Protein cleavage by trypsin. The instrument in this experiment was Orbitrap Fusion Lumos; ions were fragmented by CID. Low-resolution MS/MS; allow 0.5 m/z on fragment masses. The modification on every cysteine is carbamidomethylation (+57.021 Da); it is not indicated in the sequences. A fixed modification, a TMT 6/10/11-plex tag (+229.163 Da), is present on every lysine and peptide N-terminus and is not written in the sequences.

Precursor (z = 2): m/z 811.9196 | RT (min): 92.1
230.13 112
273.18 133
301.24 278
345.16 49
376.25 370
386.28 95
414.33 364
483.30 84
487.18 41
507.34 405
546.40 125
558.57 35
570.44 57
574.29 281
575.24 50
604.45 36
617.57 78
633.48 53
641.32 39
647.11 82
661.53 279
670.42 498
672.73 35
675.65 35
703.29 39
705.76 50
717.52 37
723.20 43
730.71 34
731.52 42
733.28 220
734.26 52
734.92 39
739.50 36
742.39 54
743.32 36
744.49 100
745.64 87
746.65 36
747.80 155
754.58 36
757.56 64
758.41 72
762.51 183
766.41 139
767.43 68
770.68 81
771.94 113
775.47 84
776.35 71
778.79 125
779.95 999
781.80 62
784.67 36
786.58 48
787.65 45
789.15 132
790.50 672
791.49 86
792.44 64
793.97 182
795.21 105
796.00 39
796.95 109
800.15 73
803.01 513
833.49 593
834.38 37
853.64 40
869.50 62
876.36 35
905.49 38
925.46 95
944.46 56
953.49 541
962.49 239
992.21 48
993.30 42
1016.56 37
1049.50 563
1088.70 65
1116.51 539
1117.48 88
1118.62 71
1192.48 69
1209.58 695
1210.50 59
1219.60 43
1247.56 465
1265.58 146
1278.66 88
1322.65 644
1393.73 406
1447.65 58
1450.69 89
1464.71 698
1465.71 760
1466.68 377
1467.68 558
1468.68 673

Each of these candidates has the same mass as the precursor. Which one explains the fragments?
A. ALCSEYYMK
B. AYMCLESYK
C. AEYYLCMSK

Candidate A. A count of matched b and y ions gives 16 for A, 5 for B and 7 for C.

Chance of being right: 99%
Explained peaks: 273.18 (a1), 301.24 (b1), 376.25 (y1), 386.28 (a2), 414.33 (b2), 507.34 (y2), 546.40 (a3), 574.29 (b3), 575.24 (b3 M+1), 633.48 (a4), 670.42 (y3), 790.50 (b5), 791.49 (b5 M+1), 803.01 (precursor-H2O^2), 833.49 (y4), 834.38 (y4 M+1), 925.46 (a6), 944.46 (y5-H2O), 953.49 (b6), 962.49 (y5), 1049.50 (y6), 1116.51 (b7), 1117.48 (b7 M+1), 1192.48 (y7-NH3), 1209.58 (y7), 1210.50 (y7 M+1), 1219.60 (a8), 1247.56 (b8), 1322.65 (y8)